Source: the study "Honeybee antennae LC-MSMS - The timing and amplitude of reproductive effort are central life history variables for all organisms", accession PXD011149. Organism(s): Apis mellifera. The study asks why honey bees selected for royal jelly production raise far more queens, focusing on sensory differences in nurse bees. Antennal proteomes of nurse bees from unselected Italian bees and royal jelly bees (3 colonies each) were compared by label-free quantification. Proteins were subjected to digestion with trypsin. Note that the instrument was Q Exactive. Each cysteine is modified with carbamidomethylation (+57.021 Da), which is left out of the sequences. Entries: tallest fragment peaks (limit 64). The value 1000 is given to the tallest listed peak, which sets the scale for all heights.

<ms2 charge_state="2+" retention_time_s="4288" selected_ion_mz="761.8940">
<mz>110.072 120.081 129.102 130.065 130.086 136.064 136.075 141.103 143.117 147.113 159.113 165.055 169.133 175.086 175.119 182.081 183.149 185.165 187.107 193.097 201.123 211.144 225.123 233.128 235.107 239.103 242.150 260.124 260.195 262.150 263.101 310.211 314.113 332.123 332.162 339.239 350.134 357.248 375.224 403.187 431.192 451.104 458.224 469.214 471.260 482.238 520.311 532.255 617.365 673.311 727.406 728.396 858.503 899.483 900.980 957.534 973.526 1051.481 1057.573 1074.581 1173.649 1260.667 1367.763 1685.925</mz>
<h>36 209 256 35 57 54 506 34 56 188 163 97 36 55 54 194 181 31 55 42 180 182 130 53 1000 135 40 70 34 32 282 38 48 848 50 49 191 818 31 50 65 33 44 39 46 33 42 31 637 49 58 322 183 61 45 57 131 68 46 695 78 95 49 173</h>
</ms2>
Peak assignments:
- 120.081: Imm-F
- 129.102: y1-18
- 130.086: y1-17
- 136.075: Imm-Y
- 147.113: y1
- 159.113: SV-28 internal
- 183.149: PL-28 internal
- 187.107: SV internal
- 201.123: VT internal
- 211.144: PL internal
- 235.107: a2
- 242.150: IQ internal
- 260.195: y2
- 263.101: b2
- 332.123: b3-18
- 339.239: y3-18
- 350.134: b3
- 357.248: y3
- 431.192: b4-18
- 458.224: TDIQ internal
- 471.260: PYPL internal
- 520.311: y4
- 617.365: y5
- 728.396: y6-17
- 858.503: y7
- 973.526: y8
- 1074.581: y9
- 1173.649: y10
- 1260.667: y11
Putative peptide: DFSVTDIQPYPLK (confidence 99%)
Mass error: +1.3 ppm | Matched intensity: 78% | Neutral mass: 1521.773 Da | Order taken from the database: D1-F2, I7-Q8